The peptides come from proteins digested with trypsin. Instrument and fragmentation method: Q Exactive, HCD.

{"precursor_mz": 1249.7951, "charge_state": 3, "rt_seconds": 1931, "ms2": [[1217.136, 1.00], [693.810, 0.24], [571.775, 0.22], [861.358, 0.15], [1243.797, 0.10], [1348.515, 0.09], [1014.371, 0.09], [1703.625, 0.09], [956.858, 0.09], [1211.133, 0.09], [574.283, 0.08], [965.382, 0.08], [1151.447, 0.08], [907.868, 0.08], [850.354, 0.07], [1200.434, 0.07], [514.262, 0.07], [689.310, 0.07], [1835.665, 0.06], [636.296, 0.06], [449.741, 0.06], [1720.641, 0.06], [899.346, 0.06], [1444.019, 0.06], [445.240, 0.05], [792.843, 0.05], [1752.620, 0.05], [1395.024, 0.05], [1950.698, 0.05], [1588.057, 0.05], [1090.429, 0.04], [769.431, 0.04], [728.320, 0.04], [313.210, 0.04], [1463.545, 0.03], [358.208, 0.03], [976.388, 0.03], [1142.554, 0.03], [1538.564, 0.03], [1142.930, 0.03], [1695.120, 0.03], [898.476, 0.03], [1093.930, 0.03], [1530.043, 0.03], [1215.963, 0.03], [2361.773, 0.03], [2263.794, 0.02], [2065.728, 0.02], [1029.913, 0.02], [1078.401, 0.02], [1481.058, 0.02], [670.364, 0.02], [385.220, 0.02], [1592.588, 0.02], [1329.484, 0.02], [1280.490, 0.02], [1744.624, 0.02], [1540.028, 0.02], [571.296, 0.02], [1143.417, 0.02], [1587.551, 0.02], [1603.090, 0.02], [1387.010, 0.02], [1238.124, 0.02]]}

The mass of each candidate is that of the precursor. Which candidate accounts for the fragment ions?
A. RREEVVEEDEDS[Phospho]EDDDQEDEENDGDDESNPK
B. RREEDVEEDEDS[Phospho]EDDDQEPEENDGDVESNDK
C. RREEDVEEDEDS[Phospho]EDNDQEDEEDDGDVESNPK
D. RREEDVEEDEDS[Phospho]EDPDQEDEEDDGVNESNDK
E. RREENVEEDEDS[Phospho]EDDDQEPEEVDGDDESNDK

A, namely RREEVVEEDEDS[Phospho]EDDDQEDEENDGDDESNPK.

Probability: 0.99
Identified fragments:
- 313.21: b2
- 358.21: y3
- 385.22: b6^2+
- 445.24: y4
- 449.74: b7^2+
- 514.26: b8^2+
- 571.30: b4
- 571.78: b9^2+
- 574.28: y5
- 636.30: b10^2+
- 670.36: b5
- 689.31: y6
- 693.81: b11^2+
- 728.32: b12-H3PO4^2+
- 769.43: b6
- 792.84: b13-H3PO4^2+
- 850.35: b14-H3PO4^2+
- 861.36: y8
- 898.48: b7
- 899.35: b14^2+
- 907.87: b15-H3PO4^2+
- 956.86: b15^2+
- 965.38: b16-H3PO4^2+
- 976.39: y9
- 1014.37: b16^2+
- 1078.40: b17^2+
- 1090.43: y10
- 1093.93: b18-H3PO4^2+
- 1142.55: b9
- 1142.93: b18^2+
- 1151.45: b19-H3PO4^2+
- 1200.43: b19^2+
- 1215.96: b20-H3PO4^2+
- 1217.14: p-H3PO4^3+
- 1243.80: p-H2O^3+
- 1280.49: b21-H3PO4^2+
- 1329.48: b21^2+
- 1348.52: y12
- 1395.02: b23-H3PO4^2+
- 1444.02: b23^2+
- 1463.55: y13
- 1481.06: b25-H3PO4^2+
- 1530.04: b25^2+
- 1538.56: b26-H3PO4^2+
- 1587.55: b26^2+
- 1588.06: b26^2+ 13C
- 1592.59: y14
- 1603.09: b27-H3PO4^2+
- 1703.63: y15-NH3
- 1720.64: y15
- 1752.62: b29^2+
- 1835.67: y16
- 1950.70: y17
- 2065.73: y18
- 2263.79: y20-H3PO4
- 2361.77: y20